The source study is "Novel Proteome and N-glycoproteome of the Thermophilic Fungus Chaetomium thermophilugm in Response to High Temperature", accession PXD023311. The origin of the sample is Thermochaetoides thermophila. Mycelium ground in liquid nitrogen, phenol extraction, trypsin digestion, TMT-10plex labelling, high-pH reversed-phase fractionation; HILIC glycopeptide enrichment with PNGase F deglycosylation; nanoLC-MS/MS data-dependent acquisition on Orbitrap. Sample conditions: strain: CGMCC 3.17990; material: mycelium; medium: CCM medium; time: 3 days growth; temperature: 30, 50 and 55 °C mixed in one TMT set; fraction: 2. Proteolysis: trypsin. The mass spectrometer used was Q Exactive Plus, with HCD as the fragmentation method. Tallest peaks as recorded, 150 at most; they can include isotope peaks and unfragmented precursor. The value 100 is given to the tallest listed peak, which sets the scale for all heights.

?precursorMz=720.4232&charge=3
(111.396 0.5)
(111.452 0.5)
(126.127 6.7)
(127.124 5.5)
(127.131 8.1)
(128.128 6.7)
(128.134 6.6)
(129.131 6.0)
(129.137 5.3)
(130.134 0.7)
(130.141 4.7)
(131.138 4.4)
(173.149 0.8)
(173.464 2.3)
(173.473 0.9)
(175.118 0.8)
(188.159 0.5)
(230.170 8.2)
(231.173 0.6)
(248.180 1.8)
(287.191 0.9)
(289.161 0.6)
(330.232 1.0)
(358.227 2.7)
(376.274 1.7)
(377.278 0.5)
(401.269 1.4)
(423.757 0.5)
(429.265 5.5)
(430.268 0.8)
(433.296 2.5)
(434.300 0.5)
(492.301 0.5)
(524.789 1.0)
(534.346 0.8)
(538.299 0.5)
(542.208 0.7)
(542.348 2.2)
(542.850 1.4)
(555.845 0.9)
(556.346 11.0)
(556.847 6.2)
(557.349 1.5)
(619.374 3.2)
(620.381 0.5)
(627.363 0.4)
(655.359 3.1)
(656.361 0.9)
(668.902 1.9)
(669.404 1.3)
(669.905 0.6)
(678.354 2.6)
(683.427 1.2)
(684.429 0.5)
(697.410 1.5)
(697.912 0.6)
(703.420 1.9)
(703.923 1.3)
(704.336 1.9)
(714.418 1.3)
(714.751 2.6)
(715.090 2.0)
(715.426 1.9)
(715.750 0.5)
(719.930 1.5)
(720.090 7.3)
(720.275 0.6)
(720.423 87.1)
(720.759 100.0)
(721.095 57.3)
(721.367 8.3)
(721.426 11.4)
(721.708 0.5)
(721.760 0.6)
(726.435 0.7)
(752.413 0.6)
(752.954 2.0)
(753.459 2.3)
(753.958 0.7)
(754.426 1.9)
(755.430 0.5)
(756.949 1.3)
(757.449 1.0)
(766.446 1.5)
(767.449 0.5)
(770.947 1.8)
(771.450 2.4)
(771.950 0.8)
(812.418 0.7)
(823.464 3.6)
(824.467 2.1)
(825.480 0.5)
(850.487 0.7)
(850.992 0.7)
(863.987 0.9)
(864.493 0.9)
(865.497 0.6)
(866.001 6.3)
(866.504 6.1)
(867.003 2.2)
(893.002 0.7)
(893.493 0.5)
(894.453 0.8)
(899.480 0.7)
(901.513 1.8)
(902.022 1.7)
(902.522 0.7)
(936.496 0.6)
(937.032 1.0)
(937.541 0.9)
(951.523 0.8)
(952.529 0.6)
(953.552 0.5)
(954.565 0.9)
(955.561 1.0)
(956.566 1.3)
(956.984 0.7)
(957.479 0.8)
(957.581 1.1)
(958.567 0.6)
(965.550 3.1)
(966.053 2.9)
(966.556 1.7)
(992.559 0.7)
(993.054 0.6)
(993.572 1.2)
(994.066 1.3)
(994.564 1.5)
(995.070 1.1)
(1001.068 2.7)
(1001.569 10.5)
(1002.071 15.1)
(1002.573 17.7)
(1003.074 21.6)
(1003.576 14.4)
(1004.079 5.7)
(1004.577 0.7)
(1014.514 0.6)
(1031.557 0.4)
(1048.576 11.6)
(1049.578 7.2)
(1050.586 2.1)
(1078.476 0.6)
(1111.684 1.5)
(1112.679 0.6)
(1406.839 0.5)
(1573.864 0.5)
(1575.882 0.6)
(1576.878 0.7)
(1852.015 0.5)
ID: [TMT6plex]-GAAPEVK[TMT6plex]PQGFWGK[TMT6plex]
Estimated probability: 99%
Theoretical neutral mass: 2158.2507 Da; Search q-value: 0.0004; From protein: ATP synthase f chain-like protein (CTHT_0039330, G0S3Y6); Protein's organism: Chaetomium thermophilum; Measured neutral mass: 2158.248 Da; Stretches of unproven order: P4-E5
Marked peaks: 126.13 = reporter ion, 127.12 = reporter ion, 127.13 = reporter ion, 128.13 = reporter ion, 128.13 = reporter ion, 129.13 = reporter ion, 129.14 = reporter ion, 130.13 = reporter ion, 130.14 = reporter ion, 131.14 = reporter ion, 230.17 = cleaved tag, 231.17 = cleaved tag isotope, 287.19 = b1+, 330.23 = a2+, 358.23 = b2+, 376.27 = y1+, 377.28 = y1+ isotope, 401.27 = a3+, 429.27 = b3+, 430.27 = b3+ isotope, 433.30 = y2+, 434.30 = y2+ isotope, 524.79 = y7++, 556.35 = b7++, 556.85 = b7++ isotope, 557.35 = b7++ 2nd isotope, 619.37 = y3+, 620.38 = y3+ isotope, 627.36 = a5+, 655.36 = b5+, 656.36 = b5+ isotope, 668.90 = b9++, 669.40 = b9++ isotope, 669.91 = b9++ 2nd isotope, 683.43 = int. PEVK[TMT6plex], 684.43 = int. PEVK[TMT6plex] isotope, 697.41 = b10++, 697.91 = b10++ isotope, 703.42 = y8++, 703.92 = y8++ isotope, 714.42 = prec-H2O+++, 714.75 = prec-NH3+++, 715.09 = prec-NH3+++ isotope, 715.43 = prec-NH3+++ 2nd isotope, 720.42 = prec+++, 720.76 = prec+++ isotope, 721.10 = prec+++ 2nd isotope, 721.43 = prec+++ 3rd isotope, 726.44 = a6+, 752.95 = y9++, 753.46 = y9++ isotope, 753.96 = y9++ 2nd isotope, 754.43 = b6+, 755.43 = b6+ isotope, 766.45 = y4+, 767.45 = y4+ isotope, 770.95 = b11++, 771.45 = b11++ isotope, 771.95 = b11++ 2nd isotope, 823.46 = y5+, 824.47 = y5+ isotope, 863.99 = b12++, 864.49 = b12++ isotope, 866.00 = y11++, 866.50 = y11++ isotope, 867.00 = y11++ 2nd isotope, 893.00 = y12-NH3++, 901.51 = y12++, 902.02 = y12++ isotope, 902.52 = y12++ 2nd isotope, 937.03 = y13++, 937.54 = y13++ isotope, 951.52 = y6+, 952.53 = y6+ isotope, 1031.56 = y7-NH3+, 1048.58 = y7+, 1049.58 = y7+ isotope, 1050.59 = y7+ 2nd isotope, 1111.68 = b7+, 1112.68 = b7+ isotope